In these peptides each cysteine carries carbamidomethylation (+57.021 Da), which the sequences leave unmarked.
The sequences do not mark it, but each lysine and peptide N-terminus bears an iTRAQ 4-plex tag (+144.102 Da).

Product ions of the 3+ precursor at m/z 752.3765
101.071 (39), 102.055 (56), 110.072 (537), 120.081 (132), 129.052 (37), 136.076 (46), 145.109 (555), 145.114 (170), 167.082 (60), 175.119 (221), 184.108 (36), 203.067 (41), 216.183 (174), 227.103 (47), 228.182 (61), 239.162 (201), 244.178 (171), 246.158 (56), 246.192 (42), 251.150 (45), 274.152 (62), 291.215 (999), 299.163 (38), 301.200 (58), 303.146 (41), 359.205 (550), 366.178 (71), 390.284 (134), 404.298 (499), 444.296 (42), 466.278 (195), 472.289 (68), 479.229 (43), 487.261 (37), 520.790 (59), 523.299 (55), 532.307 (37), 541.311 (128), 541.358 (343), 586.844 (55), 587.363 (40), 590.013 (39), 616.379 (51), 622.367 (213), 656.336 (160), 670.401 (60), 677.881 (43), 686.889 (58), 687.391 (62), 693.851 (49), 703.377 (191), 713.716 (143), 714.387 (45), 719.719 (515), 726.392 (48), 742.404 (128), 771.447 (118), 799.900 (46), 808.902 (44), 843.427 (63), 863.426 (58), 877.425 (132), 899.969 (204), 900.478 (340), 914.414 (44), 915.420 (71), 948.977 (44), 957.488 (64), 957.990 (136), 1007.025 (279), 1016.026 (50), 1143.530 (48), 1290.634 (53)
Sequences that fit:
1. VDLS(ph)DEEAKETEHLK (99%)
Modified residues: phosphorylation on S4; Chemical formula: C85[13C]9H156N22[15N]3O36P; Precursor mass error: -0.8 ppm; Share of listed intensity explained: 67%; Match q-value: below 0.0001; Protein: DNA polymerase delta subunit 3 (Pold3, Q9EQ28); Organism: Mus musculus; Precursor neutral mass: 2254.108 Da
What each peak is:
  102.055 immonium E
  110.072 immonium H
  145.109 intact tag
  216.183 a1
  244.178 b1
  251.150 internal HL
  291.215 y1
  359.205 b2
  404.298 y2
  444.296 a3
  472.289 b3
  541.311 b4-98
  541.358 y3
  586.844 y7(2+)
  622.367 y8(2+)
  656.336 b5-98
  670.401 y4
  677.881 y9-18(2+)
  686.889 y9(2+)
  687.391 y9(2+) 13C
  693.851 b10-98(2+)
  719.719 precursor-98(3+)
  742.404 y10-18(2+)
  771.447 y5
  808.902 b12-98(2+)
  843.427 y12-98(2+)
  877.425 b13-98(2+)
  899.969 y13-98(2+)
  900.478 y13-98(2+) 13C
  957.488 y14-98(2+)
  957.990 y14-98(2+) 13C

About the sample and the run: The sample was taken from Mus musculus. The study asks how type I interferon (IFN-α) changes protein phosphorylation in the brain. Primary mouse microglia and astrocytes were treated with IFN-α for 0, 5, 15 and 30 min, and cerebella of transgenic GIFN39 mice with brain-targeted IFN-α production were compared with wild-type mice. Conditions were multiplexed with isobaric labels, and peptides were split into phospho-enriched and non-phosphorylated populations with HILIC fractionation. Sample conditions: material: primary astrocytes; extract: singly phosphorylated peptides; fraction: 2. Proteins were cut into peptides with trypsin. Note that the instrument was Q Exactive.